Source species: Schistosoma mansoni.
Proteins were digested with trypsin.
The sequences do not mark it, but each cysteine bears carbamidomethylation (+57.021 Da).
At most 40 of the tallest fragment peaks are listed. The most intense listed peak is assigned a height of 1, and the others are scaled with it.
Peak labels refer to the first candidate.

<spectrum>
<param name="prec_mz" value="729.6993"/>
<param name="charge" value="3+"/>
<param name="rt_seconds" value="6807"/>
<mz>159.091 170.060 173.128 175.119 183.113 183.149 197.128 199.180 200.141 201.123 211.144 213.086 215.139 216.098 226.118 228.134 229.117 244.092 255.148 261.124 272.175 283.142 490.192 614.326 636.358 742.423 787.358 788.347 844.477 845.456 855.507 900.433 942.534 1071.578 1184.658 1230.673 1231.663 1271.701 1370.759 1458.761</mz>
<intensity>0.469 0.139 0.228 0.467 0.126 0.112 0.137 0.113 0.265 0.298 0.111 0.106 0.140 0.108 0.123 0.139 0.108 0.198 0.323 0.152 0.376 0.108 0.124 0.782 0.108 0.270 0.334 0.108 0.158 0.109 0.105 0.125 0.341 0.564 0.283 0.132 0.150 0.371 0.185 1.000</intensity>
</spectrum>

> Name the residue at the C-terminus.
Arginine (R).

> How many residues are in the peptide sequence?
18 residues long.

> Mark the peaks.
y1 (175.119) | y5 (614.326) | y6 (742.423) | y7 (855.507) | y8 (942.534) | y9 (1071.578) | y10 (1184.658) | y11 (1271.701) | y11^2+ (636.358) | y12 (1370.759) | a2 (272.175) | internal-SI-CO (173.128) | internal-SI-H2O (183.113) | internal-LN-CO (200.141) | internal-SI (201.123) | internal-NE-CO (216.098) | internal-PQ (226.118) | internal-LN (228.134) | internal-NE (244.092) | W immonium (159.091)

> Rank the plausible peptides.
WLNENCVSIESIKPQVDR
Confidence: very high

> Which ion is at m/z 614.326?
Ion y5 is the peak at m/z 614.326: the last 5 residues (PQVDR), charge 1+.